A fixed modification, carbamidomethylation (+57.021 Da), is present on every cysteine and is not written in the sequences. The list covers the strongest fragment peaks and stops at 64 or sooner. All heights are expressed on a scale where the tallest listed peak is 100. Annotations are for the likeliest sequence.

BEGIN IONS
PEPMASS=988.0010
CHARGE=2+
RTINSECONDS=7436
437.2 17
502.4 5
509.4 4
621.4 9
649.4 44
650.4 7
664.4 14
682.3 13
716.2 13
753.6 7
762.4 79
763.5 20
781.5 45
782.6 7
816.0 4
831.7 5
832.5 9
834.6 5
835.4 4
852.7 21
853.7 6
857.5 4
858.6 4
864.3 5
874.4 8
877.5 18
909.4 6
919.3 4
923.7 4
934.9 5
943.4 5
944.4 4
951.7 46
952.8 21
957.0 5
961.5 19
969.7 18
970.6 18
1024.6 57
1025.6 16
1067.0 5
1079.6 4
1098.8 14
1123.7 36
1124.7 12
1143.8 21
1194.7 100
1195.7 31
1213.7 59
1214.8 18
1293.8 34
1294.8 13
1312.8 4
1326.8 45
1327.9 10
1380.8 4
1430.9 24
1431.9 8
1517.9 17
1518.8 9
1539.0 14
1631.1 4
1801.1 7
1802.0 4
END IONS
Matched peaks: 437.2: y3; 649.4: y5; 762.4: y6; 877.5: y7; 1024.6: y8; 1123.7: y9; 1194.7: y10; 1293.8: y11; 1430.9: y12; 716.2: y12²⁺; 1517.9: y13; 1631.1: y14; 816.0: y14²⁺; 909.4: y16²⁺; 682.3: b7; 781.5: b8; 852.7: b9; 951.7: b10; 1098.8: b11; 1213.7: b12; 1326.8: b13; 1539.0: b15; 1801.1: b17; 664.4: b7-H2O; 834.6: b9-H2O; 753.6: a8; 923.7: a10; 650.4: y5 M+1; 782.6: b8 M+1; 853.7: b9 M+1; 952.8: b10 M+1; 1025.6: y8 M+1; 1124.7: y9 M+1; 1195.7: y10 M+1; 1214.8: b12 M+1; 1294.8: y11 M+1; 1327.9: b13 M+1; 1431.9: y12 M+1; 1518.8: y13 M+1; 1802.0: b17 M+1
Ranked matches:
1. SASVLSHVAVFDIPDFDR (firm)
Monoisotopic mass: 1973.9847 Da
Matched intensity: 83%
Backbone bonds with an ion: 13 of 17
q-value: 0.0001
Species: Bacillus subtilis

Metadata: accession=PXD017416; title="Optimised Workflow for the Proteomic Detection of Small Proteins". The biological material was derived from Bacillus subtilis subsp. subtilis str. 168. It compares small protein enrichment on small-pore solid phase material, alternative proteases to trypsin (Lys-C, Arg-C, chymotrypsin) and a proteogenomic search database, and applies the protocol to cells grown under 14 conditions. Experimental condition: strain: 168 trp+; material: cells; extract: trypsin digest; method: LTQ Orbitrap Elite, CID. The enzyme used for digestion was trypsin. Fragmentation technique: CID. Fragment tolerance: 0.5 m/z.